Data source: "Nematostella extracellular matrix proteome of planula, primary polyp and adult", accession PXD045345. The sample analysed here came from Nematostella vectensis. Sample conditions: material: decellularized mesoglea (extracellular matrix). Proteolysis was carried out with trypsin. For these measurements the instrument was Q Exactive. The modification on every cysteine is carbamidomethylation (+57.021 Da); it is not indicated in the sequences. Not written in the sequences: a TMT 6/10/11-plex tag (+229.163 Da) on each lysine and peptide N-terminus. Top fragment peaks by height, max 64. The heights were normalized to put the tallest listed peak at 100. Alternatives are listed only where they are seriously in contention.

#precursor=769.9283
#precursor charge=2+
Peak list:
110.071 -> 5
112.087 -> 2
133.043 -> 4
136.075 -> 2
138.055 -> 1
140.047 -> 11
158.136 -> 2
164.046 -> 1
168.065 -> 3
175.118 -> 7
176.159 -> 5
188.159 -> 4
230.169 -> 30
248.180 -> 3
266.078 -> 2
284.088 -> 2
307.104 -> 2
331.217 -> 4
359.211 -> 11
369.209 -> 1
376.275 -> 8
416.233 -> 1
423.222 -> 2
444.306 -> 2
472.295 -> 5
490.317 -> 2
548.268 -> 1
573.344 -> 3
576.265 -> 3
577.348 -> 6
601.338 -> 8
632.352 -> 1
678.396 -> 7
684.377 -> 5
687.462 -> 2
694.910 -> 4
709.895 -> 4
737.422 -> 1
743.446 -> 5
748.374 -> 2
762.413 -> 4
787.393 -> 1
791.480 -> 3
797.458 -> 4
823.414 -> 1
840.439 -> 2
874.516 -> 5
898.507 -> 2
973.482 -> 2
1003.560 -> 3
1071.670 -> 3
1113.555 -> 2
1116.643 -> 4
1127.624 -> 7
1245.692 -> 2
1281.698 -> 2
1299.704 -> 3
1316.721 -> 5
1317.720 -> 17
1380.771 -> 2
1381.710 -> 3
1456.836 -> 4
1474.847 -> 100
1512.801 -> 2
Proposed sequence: ELEM[Oxidation]ITSNK
Conf.: 99%
Alternatives: -
Elemental formula: C60[13C]8H117N13[15N]2O22S
Backbone bonds with an ion: 8 of 8
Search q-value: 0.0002
Source protein: VWFA domain-containing protein (NEMVEDRAFT_v1g207953, A7S7E3)
Residues: 7713-7721
Neutral mass: 1537.842 Da
Order not shown by the fragments: none
Peaks accounted for: {"y1": 376.275, "y2": 490.317, "y3": 577.348, "y4": 678.396, "y5": 791.480, "b1": 359.211, "b2": 472.295, "b3": 601.338, "b4": 748.374, "y6-64": 874.516, "y7-64": 1003.560, "y8-64": 1116.643, "b4-64": 684.377, "b5-64": 797.458, "b6-64": 898.507, "a1": 331.217, "a3": 573.344, "intact tag": 230.169}